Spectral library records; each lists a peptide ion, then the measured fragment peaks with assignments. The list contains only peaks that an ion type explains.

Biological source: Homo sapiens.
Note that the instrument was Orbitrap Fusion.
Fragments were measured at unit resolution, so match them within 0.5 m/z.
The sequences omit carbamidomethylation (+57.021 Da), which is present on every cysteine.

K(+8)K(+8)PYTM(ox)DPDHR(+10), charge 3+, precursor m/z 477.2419
(136.1) 127 (immonium Y)
(137.1) 621 (b2++)
(185.1) 395 (y1)
(304.1) 142 (y2-H2O)
(322.2) 999 (y2)
(382.4) 160 (b6-H2O++)
(398.8) 141 (y6++)
(420.3) 112 (y3-NH3)
(533.2) 114 (b4)
(534.3) 600 (y4)
(535.2) 200 (y4 iso1)
(579.6) 210 (y9++)
(897.3) 134 (y7)
Estimated confidence: confident, 99%

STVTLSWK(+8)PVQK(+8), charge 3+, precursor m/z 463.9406
(137.1) 982 (y1-H2O)
(155.1) 332 (y1)
(159.1) 270 (immonium W)
(161.1) 505 (a2)
(171.1) 217 (b2-H2O)
(189.1) 269 (b2)
(265.2) 172 (y2-H2O)
(266.1) 272 (y2-NH3)
(283.2) 144 (y2)
(444.5) 314 (y7++)
(461.2) 152 (y4-H2O)
(479.3) 999 (y4)
(480.2) 174 (y4 iso1)
(501.5) 142 (y8++)
(615.4) 284 (y5)
(801.4) 176 (y6)
(888.5) 424 (y7)
(889.5) 159 (y7 iso1)
(1001.6) 149 (y8)
Estimated confidence: confident, 99%

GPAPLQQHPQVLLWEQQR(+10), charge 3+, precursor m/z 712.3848
(185.1) 142 (y1)
(226.1) 306 (b3)
(415.4) 202 (b8++)
(441.3) 154 (y3)
(570.3) 165 (y4)
(675.3) 165 (b7-NH3)
(756.3) 337 (y5)
(757.3) 146 (y5 iso1)
(869.4) 308 (y6)
(907.1) 183 (y14++)
(955.7) 767 (y15++)
(982.5) 293 (y7)
(983.5) 171 (y7 iso1)
(991.2) 217 (y16++)
(1039.5) 163 (y17++)
(1081.5) 269 (y8)
(1082.5) 145 (y8 iso1)
(1306.7) 999 (y10)
(1307.6) 685 (y10 iso1)
(1443.7) 138 (y11)
(1444.7) 131 (y11 iso1)
Estimated confidence: confident, 99%